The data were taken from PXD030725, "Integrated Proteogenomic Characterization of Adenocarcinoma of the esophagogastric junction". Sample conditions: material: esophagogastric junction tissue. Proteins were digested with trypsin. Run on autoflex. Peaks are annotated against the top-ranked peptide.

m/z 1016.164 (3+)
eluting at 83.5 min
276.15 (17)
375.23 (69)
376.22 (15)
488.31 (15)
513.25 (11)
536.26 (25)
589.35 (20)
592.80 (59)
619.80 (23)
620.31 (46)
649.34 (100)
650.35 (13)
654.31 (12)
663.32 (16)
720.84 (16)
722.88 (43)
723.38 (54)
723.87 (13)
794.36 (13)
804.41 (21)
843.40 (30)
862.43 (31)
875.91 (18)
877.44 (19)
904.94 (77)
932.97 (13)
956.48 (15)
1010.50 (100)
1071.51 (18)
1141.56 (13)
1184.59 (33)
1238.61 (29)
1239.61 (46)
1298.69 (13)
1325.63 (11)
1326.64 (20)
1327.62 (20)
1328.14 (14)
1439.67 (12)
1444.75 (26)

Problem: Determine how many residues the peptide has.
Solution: The peptide has 25 residues.

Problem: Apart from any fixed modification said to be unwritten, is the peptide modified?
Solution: Yes, modified as follows: carbamidomethylation on C19.

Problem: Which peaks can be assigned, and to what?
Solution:
- y_2 +EK, 276.15
- y_3 +V, 375.23
- y_4 +I, 488.31
- y_5 +T, 589.35
- y_7 +C[Carbamidomethyl]Q, 877.44
- y_9 +TY, 1141.56
- y_10 +P, 1238.61
- y_10++, 619.80
- y_11 +S, 1325.63
- y_11++, 663.32
- y_12 +N, 1439.67
- b_7, 843.40
- b_8 +L, 956.48
- b_9 +D, 1071.51
- b_9++, 536.26
- b_10 +I, 1184.59
- b_10++, 592.80
- b_11++ +L, 649.34
- b_12 +F, 1444.75
- b_12++, 722.88
- b_13++ +Y, 804.41
- b_15++ +NS, 904.94
- y_11-H2O++, 654.31
- b_22-H2O++, 1327.62
- precursor-NH3+++, 1010.50
- b_12++ M+1, 723.38

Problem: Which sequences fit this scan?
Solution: HFTNETLLDILFYNSPTYC[Carbamidomethyl]QTIVEK, 99%

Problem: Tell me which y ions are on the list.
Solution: y2, y3, y4, y5, y7, y9, y10, y11 and y12.

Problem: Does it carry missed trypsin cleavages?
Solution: The peptide contains none.